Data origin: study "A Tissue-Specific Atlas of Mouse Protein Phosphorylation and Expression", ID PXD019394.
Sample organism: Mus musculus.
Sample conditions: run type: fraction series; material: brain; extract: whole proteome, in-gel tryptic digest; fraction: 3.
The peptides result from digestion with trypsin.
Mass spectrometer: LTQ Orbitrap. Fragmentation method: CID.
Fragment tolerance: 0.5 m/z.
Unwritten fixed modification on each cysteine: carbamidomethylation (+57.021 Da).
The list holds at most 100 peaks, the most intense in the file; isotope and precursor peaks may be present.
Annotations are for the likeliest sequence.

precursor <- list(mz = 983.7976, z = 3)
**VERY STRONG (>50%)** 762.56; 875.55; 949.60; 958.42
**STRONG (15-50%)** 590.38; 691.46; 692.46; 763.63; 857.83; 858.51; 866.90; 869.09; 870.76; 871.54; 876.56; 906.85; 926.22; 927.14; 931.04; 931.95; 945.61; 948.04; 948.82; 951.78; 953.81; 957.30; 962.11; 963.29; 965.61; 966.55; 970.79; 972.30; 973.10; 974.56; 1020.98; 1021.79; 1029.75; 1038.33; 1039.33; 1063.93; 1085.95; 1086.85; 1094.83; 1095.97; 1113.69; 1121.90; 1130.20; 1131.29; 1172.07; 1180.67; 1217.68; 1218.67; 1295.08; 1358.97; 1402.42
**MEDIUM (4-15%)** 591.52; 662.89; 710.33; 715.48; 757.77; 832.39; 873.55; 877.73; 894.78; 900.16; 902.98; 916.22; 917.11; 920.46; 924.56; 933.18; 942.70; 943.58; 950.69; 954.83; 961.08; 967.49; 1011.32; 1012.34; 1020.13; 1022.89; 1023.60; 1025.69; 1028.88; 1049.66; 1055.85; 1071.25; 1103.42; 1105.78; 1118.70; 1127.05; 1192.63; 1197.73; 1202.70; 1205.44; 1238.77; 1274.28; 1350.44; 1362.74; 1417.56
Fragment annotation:
- y5, 590.38
- y6 +T, 691.46
- y7 +A, 762.56
- y8 +I, 875.55
- y9 +V, 974.56
- y11 +NE, 1217.68
- b6, 715.48
- b18++, 1038.33
- b19++ +I, 1094.83
- b20++ +A, 1130.20
- b21++ +T, 1180.67
- b24++ +DLQ, 1358.97
- b25++ +S, 1402.42
- b15++ or y16++, 866.90
- y7 M+1, 763.63
- y8 M+1, 876.56
Likeliest peptide: SDEHFVQNCTSLNSLNEVIATDLQSK [high, 99%]
Chemical formula: C123H197N35O47S; Monoisotopic mass: 2948.3822 Da; Precursor error: -3.8 ppm; Share of listed intensity explained: 23%; Bonds covered: 9 of 25; Taxon: Mus musculus; Measured neutral mass: 2948.371 Da; Order not fixed by the main ion series: S1-V6, Q7-L15, N16-E17, D22-Q24